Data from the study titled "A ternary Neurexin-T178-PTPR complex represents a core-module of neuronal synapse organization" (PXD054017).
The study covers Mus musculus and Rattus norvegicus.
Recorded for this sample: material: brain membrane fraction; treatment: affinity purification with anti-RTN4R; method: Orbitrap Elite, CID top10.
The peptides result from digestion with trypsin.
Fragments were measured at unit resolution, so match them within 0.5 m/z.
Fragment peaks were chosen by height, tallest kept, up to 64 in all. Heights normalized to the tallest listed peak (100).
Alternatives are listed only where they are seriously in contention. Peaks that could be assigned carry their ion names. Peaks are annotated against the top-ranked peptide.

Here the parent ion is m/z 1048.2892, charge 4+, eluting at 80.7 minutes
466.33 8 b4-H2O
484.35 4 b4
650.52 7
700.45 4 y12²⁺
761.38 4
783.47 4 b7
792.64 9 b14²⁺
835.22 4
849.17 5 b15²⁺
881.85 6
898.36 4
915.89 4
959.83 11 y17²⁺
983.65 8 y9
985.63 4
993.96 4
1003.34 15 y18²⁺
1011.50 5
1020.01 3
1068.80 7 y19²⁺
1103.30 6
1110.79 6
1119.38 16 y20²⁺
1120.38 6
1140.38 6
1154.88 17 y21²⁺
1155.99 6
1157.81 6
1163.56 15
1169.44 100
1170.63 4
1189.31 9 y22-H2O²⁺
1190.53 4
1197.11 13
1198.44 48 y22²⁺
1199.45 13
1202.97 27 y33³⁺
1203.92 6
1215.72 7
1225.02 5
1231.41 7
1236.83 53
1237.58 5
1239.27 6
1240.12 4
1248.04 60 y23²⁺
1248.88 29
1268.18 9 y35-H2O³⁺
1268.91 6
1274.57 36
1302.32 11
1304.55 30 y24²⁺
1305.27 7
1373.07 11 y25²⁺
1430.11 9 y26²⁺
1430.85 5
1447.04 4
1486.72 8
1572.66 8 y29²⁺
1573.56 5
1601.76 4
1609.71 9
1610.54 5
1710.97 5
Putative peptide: [+27.9949]-TLKLTTPTYGDLNHLVSATMSGVTTC[+57.0215]LRFPGQLNADLR [0.70]; alternatively T[+27.9949]LKLTTPTYGDLNHLVSATMSGVTTC[+57.0215]LRFPGQLNADLR [0.05]
Measured neutral mass: 4189.128 Da